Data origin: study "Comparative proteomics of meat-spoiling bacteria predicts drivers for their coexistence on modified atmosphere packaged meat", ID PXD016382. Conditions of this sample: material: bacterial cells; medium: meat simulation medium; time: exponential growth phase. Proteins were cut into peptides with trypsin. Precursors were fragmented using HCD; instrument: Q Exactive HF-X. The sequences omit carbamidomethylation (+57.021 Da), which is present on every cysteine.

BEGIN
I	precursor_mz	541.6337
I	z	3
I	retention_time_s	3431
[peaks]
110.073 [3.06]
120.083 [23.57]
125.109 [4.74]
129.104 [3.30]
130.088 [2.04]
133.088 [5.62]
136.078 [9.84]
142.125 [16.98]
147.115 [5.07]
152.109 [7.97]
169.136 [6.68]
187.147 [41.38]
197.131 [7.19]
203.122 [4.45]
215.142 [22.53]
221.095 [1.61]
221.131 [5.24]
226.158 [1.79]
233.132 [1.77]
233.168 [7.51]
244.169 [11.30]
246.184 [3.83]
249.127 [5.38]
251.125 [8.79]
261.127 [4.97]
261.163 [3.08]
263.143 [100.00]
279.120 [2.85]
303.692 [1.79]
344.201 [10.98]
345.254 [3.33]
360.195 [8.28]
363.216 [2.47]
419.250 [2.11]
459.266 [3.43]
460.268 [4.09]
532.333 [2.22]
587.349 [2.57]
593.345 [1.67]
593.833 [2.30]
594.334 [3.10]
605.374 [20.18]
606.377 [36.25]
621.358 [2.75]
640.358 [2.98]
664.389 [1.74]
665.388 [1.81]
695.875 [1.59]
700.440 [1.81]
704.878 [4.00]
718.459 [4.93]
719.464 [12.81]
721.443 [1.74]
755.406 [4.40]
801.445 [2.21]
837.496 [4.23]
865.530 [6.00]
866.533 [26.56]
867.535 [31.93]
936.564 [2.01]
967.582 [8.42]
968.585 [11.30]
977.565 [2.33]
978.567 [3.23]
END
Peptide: LTEDDLVHILTEPK (99%)
Modifications: none
Chemical formula: C72H119N17O25
Precursor mass error: +14.1 ppm
Observed mass: 1621.879 Da
Residues the ladder does not order: D4-L6, L10-E12
Annotation: 187.147 -> a2, 215.142 -> b2, 244.169 -> y2, 197.131 -> b2-H2O, 147.115 -> y1, 755.406 -> y13 2+, 837.496 -> y7, 460.268 -> y8-NH3 2+, 704.878 -> y12 2+, 129.104 -> y1-H2O, 110.073 -> imm. H, 640.358 -> y11 2+, 587.349 -> y5, 419.250 -> y7 2+, 130.088 -> y1-NH3, 936.564 -> y8, 700.440 -> y6, 226.158 -> y2-H2O, 695.875 -> y12-H2O 2+
Probable co-eluting peptide: LTFLPYVVK [z=2] - 246.184 -> y2, 345.254 -> y3, 605.374 -> y5, 718.459 -> y6, 865.530 -> y7